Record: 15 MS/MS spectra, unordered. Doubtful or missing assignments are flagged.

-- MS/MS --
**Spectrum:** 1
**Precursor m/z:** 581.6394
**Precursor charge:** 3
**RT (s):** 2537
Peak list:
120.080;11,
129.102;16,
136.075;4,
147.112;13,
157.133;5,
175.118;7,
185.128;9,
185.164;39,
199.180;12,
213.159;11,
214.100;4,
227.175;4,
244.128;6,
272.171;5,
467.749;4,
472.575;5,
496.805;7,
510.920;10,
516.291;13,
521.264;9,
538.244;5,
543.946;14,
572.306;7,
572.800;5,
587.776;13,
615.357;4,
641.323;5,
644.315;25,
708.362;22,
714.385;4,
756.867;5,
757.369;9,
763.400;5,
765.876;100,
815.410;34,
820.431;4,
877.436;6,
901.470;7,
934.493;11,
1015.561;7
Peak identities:
ion	m/z
Imm-F	120.080
y1	175.118
a2	185.164
b2	213.159
internal DK	244.128
y12 3+	472.575
y13 3+	510.920
y5	521.264
y9 2+	538.244
y14 3+	543.946
y10 2+	587.776
y11 2+	644.315
y12 2+	708.362
y13-H2O 2+	756.867
y13-NH3 2+	757.369
y13 2+	765.876
y14 2+	815.410
Putative peptide: IVDKLVQQFESASTR with a sodium ion in place of a proton (+21.982 Da) (unlocalised)
Match confidence: 90%

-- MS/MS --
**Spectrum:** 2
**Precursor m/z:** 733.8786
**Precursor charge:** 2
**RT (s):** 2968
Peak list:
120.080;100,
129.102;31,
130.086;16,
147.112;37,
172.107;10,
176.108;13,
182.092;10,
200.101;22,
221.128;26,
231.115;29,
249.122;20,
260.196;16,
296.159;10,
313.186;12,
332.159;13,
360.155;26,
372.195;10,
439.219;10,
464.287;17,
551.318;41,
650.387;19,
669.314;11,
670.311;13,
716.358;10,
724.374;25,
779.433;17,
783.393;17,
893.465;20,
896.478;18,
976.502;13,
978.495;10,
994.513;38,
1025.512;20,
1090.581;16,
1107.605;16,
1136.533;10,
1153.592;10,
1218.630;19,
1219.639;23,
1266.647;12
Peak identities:
ion	m/z
Imm-F	120.080
y1-H2O	129.102
y1-NH3	130.086
y1	147.112
a2	221.128
b2-H2O	231.115
b2	249.122
y2	260.196
a3	332.159
b3	360.155
y4	464.287
y5	551.318
y6	650.387
b6-H2O	670.311
y7	779.433
y8	893.465
y9-H2O	976.502
y9	994.513
y10-NH3	1090.581
y10	1107.605
y11	1218.630
y11 isotope	1219.639
Putative peptide: FTE[Dehydrated]ITNEVSGFIK
Match confidence: 85%

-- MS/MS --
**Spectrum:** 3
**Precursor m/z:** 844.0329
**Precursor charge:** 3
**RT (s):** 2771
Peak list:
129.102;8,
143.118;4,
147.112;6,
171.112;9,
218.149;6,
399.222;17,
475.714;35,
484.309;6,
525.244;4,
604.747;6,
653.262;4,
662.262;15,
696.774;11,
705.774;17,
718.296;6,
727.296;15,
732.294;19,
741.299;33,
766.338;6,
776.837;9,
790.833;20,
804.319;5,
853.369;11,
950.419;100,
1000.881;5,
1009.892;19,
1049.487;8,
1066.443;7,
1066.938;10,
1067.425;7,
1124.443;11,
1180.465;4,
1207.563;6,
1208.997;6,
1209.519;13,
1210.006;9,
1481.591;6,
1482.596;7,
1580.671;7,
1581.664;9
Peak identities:
ion	m/z
y1-H2O	129.102
a2	143.118
y1	147.112
b2	171.112
y2	218.149
b4	399.222
y9 2+	475.714
y10 2+	525.244
y7	766.338
y8	853.369
y9	950.419
y19-H2O 2+	1000.881
y19 2+	1009.892
y10	1049.487
y12	1207.563
y23 2+	1208.997
b14	1481.591
b14 isotope	1482.596
b15	1580.671
b15 isotope	1581.664
Putative peptide: LGLDIGDDEIEDSAVPSSC[Carbamidomethyl]TAEAK plus a calcium ion in place of two protons (+37.947 Da), site not determined
Match confidence: 40%

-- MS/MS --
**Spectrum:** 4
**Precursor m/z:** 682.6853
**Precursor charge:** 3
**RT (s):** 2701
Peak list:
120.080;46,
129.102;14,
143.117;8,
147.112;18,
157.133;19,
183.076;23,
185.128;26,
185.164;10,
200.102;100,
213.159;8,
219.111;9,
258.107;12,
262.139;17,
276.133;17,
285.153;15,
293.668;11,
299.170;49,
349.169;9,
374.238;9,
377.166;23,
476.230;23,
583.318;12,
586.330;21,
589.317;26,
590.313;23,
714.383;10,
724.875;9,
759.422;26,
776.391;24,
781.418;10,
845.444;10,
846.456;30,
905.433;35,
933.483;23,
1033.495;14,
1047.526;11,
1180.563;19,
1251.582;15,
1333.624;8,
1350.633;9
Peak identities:
ion	m/z
y1-H2O	129.102
y1	147.112
b2-NH3	183.076
internal VL-CO	185.164
b2	200.102
internal VL	213.159
y2	262.139
internal LNG	285.153
b3	299.170
y3	377.166
y4	476.230
b6	583.318
y5	589.317
y7	759.422
y8	846.456
y9	933.483
y10	1047.526
y13	1350.633
Putative peptide: AQVLNGLSDTNSSGLLVDS[Formyl]K
Match confidence: 90%

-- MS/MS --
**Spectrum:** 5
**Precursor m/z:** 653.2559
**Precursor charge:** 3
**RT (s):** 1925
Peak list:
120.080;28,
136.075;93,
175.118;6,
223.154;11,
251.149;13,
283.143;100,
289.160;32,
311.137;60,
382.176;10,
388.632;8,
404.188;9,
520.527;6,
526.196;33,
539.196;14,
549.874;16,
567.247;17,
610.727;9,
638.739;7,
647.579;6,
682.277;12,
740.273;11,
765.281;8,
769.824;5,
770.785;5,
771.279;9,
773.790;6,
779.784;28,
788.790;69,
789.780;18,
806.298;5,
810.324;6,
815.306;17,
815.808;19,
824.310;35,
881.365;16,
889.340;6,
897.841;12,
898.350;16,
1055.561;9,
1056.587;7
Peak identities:
ion	m/z
Imm-F	120.080
Imm-Y	136.075
y1	175.118
a2	283.143
y3	289.160
b2	311.137
b3	382.176
y4	404.188
y15 3+	526.196
y16 3+	549.874
y5	567.247
y11 2+	610.727
precursor-NH3 3+	647.579
y6	682.277
y14 2+	740.273
y15-H2O 2+	779.784
y15 2+	788.790
y7	810.324
y16-H2O 2+	815.306
y16-NH3 2+	815.808
y16 2+	824.310
y8	881.365
y17-NH3 2+	889.340
y17 2+	897.841
y17 2+ isotope	898.350
Putative peptide: YFAPGSDVSDAQDYDGGR and a calcium ion in place of two protons (+37.947 Da), position not fixed by the fragments
Match confidence: 90%

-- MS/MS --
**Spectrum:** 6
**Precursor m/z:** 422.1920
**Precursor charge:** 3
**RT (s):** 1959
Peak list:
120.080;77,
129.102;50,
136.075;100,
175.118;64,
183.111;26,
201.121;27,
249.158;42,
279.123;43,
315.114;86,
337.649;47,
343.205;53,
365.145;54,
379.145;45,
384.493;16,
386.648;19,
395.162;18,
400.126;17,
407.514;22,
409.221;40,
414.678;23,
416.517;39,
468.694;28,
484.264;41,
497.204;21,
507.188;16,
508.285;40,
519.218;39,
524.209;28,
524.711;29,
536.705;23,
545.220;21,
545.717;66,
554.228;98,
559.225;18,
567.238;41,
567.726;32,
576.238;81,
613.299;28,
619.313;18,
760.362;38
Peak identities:
ion	m/z
Imm-F	120.080
Imm-Y	136.075
y1	175.118
y9 3+	384.493
y6-NH3 2+	386.648
y6 2+	395.162
y3	409.221
precursor-NH3 3+	416.517
y7 2+	468.694
y4	508.285
y8 2+	519.218
y9-H2O 2+	567.238
y9-NH3 2+	567.726
y9 2+	576.238
y5-NH3	619.313
Putative peptide: INTFDQVAYR with a calcium ion in place of two protons (+37.947 Da); the site is not settled
Match confidence: 90%

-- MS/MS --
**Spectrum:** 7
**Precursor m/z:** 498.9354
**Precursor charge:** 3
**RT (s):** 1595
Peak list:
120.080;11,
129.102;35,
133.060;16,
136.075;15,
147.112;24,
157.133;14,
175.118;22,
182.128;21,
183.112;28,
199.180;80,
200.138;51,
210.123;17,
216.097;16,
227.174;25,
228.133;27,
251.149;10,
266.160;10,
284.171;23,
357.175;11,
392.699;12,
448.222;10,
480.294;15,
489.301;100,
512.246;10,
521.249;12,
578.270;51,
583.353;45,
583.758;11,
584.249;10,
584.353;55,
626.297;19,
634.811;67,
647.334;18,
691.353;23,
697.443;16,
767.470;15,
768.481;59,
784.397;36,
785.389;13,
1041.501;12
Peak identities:
ion	m/z
y1	175.118
a2	199.180
internal LN-CO	200.138
b2	227.174
internal LN	228.133
internal LNE	357.175
y6 2+	392.699
y8-H2O 2+	512.246
y8 2+	521.249
y9 2+	578.270
y10-NH3 2+	626.297
y10 2+	634.811
y5	647.334
y11 2+	691.353
y6	784.397
y8	1041.501
Putative peptide: IILNEQHET[Formyl]TIR
Match confidence: 45%
Also possible: IILNEQHETT[Formyl]IR, 45%

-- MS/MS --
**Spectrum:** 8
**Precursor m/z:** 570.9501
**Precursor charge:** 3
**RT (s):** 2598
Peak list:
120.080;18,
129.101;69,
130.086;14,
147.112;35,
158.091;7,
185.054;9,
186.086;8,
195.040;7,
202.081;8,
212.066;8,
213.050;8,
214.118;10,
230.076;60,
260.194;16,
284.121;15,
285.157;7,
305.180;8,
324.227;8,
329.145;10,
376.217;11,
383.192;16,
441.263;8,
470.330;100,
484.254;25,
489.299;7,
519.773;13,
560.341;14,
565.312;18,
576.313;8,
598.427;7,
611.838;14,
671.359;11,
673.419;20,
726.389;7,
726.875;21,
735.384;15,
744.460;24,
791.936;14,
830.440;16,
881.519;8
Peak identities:
ion	m/z
Imm-F	120.080
y1-H2O	129.101
y1-NH3	130.086
y1	147.112
internal NA-CO	158.091
internal NA	186.086
a2	202.081
b2-H2O	212.066
b2-NH3	213.050
internal NV	214.118
b2	230.076
y2	260.194
internal VNA	285.157
internal PLL	324.227
b3	329.145
y4	470.330
y5	598.427
Putative peptide: DNVVNAFDSC[Trioxidation]KPLLK
Match confidence: 35%

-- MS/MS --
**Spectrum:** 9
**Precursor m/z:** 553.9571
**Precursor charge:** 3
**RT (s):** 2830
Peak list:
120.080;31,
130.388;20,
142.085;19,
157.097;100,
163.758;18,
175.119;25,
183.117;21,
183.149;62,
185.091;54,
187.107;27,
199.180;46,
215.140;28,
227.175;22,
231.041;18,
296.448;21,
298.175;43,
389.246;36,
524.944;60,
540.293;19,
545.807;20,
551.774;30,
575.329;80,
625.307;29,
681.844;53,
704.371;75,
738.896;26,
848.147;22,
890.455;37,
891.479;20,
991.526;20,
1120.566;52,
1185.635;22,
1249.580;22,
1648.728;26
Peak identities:
ion	m/z
a2	157.097
y1	175.119
b2	185.091
internal IL-CO	199.180
internal TL	215.140
internal IL	227.175
b3	298.175
y3	389.246
y12 3+	524.944
b5	540.293
y8-H2O 2+	551.774
y4	575.329
y9 2+	625.307
y10 2+	681.844
y5	704.371
y7	991.526
y8	1120.566
Putative peptide: SPILEETK[Carboxymethyl]EWTLR
Match confidence: 75%

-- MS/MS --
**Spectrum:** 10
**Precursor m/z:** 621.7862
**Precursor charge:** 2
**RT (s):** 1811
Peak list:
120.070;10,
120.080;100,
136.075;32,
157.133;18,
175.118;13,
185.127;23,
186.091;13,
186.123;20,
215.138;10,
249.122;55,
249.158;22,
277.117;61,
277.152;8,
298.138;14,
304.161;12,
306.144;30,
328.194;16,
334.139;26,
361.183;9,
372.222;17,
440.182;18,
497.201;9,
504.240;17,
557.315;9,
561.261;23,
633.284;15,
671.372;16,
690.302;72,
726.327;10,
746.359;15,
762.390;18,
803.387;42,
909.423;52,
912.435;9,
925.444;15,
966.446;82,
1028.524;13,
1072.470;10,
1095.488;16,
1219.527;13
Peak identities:
ion	m/z
Imm-F	120.080
Imm-Y	136.075
y1	175.118
a2	249.122
internal YI-CO	249.158
b2	277.117
internal YI	277.152
y2	304.161
b3	440.182
y4	504.240
y5	690.302
y6	803.387
y7	966.446
y8	1095.488
Putative peptide: FEYIE[Carbamidomethyl]AEER
Match confidence: 25%
Also possible: FEYIEAE[Carbamidomethyl]ER, 25%; FEYIEAEE[Carbamidomethyl]R, 20%

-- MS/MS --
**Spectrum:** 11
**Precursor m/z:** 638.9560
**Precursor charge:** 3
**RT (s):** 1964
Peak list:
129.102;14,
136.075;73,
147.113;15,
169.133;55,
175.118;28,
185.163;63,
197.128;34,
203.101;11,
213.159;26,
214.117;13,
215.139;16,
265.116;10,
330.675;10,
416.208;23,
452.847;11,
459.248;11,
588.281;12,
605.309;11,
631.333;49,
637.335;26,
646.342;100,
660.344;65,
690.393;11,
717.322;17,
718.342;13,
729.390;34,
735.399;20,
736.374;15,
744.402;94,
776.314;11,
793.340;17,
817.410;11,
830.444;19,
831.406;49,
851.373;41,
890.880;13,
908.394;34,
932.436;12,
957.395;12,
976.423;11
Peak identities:
ion	m/z
y1-H2O	129.102
Imm-Y	136.075
y1	147.113
b2	214.117
y7 2+	416.208
y5-NH3	588.281
y5	605.309
y6-NH3	717.322
b7-NH3	776.314
b7	793.340
y7	831.406
y14 2+	851.373
y15 2+	908.394
Putative peptide: VNGEEIEYQPESEIEK and a sodium ion in place of a proton (+21.982 Da), position not fixed by the fragments
Match confidence: 40%

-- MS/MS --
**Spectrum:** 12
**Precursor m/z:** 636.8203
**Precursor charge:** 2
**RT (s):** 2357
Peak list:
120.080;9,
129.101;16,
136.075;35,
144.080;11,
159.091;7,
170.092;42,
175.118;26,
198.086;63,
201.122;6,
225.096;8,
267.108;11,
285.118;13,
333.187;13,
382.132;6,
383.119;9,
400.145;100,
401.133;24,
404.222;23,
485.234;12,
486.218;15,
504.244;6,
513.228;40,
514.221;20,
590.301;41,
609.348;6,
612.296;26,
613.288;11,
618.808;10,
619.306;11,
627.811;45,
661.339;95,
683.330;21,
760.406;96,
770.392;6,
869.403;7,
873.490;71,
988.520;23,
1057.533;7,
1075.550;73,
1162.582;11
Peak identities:
ion	m/z
Imm-W	159.091
a2	170.092
y1	175.118
b2	198.086
b3-H2O	267.108
b3	285.118
y3	333.187
b4-H2O	382.132
b4-NH3	383.119
b4	400.145
y4	404.222
a5	485.234
b5	513.228
y5	590.301
b6	612.296
precursor-H2O 2+	627.811
y6	661.339
b7	683.330
y7	760.406
b8	869.403
y8	873.490
y9	988.520
y10-H2O	1057.533
y10	1075.550
Putative peptide: QS[Dehydrated]SDIVAWASAR
Match confidence: 75%

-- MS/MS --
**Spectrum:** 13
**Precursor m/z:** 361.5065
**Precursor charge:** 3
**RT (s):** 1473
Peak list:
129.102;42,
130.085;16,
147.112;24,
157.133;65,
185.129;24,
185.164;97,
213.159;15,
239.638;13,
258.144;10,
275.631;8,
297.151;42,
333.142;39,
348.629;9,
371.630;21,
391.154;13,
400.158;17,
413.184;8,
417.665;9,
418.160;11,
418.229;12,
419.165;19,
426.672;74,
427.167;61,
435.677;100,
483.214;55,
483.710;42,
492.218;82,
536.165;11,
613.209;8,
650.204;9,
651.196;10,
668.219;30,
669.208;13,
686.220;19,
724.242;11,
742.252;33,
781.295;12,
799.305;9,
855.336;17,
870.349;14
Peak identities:
ion	m/z
y1-H2O	129.102
y1-NH3	130.085
y1	147.112
a2	185.164
b2	213.159
y2-H2O	258.144
y7-H2O 2+	391.154
y7 2+	400.158
y4	418.229
y8-H2O 2+	426.672
y8-NH3 2+	427.167
y8 2+	435.677
y9-H2O 2+	483.214
y9-NH3 2+	483.710
y9 2+	492.218
y6-H2O	668.219
y6	686.220
y7-H2O	781.295
y7	799.305
y8	870.349
Putative peptide: VIAIDDAAEK, carrying a calcium ion in place of two protons (+37.947 Da) at an undetermined site
Match confidence: 90%

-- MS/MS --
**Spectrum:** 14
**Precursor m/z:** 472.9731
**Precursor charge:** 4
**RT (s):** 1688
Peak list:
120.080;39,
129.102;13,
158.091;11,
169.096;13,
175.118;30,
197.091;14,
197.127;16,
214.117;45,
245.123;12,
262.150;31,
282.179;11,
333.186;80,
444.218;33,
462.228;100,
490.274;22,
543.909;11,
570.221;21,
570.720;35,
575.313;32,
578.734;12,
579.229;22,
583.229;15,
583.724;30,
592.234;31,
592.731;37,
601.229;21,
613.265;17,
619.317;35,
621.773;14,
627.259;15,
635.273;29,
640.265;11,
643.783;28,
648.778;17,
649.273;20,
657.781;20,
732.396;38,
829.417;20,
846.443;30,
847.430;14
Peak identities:
ion	m/z
y1-NH3	158.091
internal AP	169.096
y1	175.118
y2-NH3	245.123
y2	262.150
y3	333.186
y4-H2O	444.218
y4	462.228
y5	575.313
b10-H2O 2+	592.234
b10-NH3 2+	592.731
b11-H2O 2+	648.778
b11-NH3 2+	649.273
b11 2+	657.781
Putative peptide: QIEQAPEHETLLEASR with a calcium ion in place of two protons (+37.947 Da); the site is not settled
Match confidence: 40%

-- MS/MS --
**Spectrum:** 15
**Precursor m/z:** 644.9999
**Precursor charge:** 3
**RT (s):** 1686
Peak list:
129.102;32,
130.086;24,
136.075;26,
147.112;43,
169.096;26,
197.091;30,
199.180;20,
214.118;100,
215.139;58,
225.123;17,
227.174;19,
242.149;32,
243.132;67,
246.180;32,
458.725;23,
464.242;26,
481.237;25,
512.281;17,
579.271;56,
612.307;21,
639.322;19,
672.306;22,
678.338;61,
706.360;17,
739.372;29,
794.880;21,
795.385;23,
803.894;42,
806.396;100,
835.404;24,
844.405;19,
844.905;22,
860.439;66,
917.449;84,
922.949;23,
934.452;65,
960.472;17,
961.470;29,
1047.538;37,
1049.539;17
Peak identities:
ion	m/z
y1-H2O	129.102
y1-NH3	130.086
y1	147.112
b2-NH3	197.091
b2	214.118
internal LT	215.139
internal IE-H2O	225.123
internal IE	243.132
y2	246.180
y4	512.281
precursor-NH3 3+	639.322
b6	672.306
y6	706.360
y14-NH3 2+	795.385
y14 2+	803.894
y7	835.404
b15 2+	844.405
b15 2+ isotope	844.905
y15 2+	860.439
y16 2+	917.449
y9	1049.539
Putative peptide: VNLEGHVLTIEGHHEVK plus a sodium ion in place of a proton (+21.982 Da), site not determined
Match confidence: 90%

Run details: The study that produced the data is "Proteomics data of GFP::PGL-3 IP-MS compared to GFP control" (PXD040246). The sample originates from Caenorhabditis elegans. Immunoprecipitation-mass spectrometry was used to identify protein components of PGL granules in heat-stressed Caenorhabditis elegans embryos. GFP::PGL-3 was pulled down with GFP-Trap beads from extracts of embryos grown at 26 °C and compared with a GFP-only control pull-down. The sample: material: embryos; treatment: heat stress (26 °C); extract: GFP-Trap immunoprecipitation. The peptides result from digestion with trypsin. MS2 spectra: HCD, acquired on Orbitrap Exploris 480.